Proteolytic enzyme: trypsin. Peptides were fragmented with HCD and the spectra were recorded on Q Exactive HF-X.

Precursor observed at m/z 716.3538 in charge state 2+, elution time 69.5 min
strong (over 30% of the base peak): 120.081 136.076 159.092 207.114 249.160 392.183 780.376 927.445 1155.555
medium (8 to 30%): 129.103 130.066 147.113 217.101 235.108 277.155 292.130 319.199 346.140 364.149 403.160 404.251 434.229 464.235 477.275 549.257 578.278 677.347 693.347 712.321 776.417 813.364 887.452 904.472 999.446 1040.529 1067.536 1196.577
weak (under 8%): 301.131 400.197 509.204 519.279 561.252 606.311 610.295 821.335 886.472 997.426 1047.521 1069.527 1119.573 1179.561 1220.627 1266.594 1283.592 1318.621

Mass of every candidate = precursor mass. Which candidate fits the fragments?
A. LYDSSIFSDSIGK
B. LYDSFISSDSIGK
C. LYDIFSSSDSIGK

C, that is, LYDIFSSSDSIGK. Tally of matched b and y ions: 10 for A, 11 for B and 13 for C.

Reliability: 99%
Annotated peaks: 136.076 [immonium Y]; 120.081 [immonium F]; 392.183 [b3+]; 249.160 [a2+]; 927.445 [y9+]; 780.376 [y8+]; 1155.555 [y11+]; 129.103 [y1-H2O+]; 277.155 [b2+]; 147.113 [y1+]; 578.278 [y11++]; 1040.529 [y10+]; 693.347 [y7+]; 404.251 [y4+]; 606.311 [y6+]; 1318.621 [y12+]; 519.279 [y5+]
Likely also present: FSEYQVVNWMK, charge 2, m/z 715.84; its peaks: 235.108 [b2+]; 364.149 [b3+]; 464.235 [y3+]; 677.347 [y5+]; 776.417 [y6+]; 904.472 [y7+]; 1067.536 [y8+]; 1196.577 [y9+]